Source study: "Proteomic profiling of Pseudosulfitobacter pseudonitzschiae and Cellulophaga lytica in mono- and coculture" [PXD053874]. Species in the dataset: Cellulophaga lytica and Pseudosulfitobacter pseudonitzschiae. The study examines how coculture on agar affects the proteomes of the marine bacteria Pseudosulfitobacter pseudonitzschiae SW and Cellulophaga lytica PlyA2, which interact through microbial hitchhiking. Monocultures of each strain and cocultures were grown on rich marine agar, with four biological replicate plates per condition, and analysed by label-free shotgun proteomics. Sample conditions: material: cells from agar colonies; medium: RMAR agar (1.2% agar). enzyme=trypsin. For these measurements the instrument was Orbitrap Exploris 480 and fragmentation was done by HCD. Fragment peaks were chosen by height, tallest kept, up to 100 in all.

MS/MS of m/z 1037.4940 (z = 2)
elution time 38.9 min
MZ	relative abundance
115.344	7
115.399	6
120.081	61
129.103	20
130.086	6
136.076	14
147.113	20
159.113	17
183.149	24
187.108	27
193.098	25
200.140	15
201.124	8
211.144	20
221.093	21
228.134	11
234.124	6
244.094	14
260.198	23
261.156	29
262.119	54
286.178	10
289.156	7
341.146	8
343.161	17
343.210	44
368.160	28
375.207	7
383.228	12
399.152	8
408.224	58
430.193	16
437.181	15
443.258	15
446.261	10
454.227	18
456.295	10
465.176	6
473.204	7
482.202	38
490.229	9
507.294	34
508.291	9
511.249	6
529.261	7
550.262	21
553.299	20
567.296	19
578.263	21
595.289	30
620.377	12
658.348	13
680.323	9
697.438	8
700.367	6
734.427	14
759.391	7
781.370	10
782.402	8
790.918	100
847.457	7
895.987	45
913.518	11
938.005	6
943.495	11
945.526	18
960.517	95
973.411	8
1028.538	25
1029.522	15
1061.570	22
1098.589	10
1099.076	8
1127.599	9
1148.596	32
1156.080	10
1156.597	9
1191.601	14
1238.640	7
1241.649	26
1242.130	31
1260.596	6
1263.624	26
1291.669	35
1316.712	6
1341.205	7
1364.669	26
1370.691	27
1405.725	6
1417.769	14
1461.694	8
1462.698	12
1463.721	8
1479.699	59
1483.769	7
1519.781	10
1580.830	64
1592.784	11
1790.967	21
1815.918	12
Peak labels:
960.52 y8
120.08 imm. F
1479.70 y13
408.22 y3
482.20 b4
507.29 y4
1148.60 y10
595.29 b5
261.16 y2
368.16 b3
1364.67 y12
1263.62 y11
193.10 a2
1061.57 y9
578.26 b5-NH3
221.09 b2
129.10 y1-H2O
147.11 y1
553.30 int PENLV
567.30 a5
343.16 int NID
136.08 imm. Y
734.43 y6
1462.70 y13-H2O M+1
620.38 y5
1592.78 y14
943.50 y8-NH3
490.23 int FNID
341.15 int PEN
1461.69 y13-H2O
375.21 int FNI
700.37 int PENLVF
130.09 y1-NH3
465.18 b4-NH3
What it could be:
#1 GYFNIDTDSTPENLVFNK, probability 0.99
Mods: none
Chemical formula: C93H136N22O32
Calculated monoisotopic mass: 2072.9691 Da
Error: +2.1 ppm
Matched intensity: 43%
Bonds covered: 15 of 17
Measured neutral mass: 2072.973 Da
Cleavage: one end was not made by the enzyme
Residues the ladder does not order: G1-Y2, P11-E12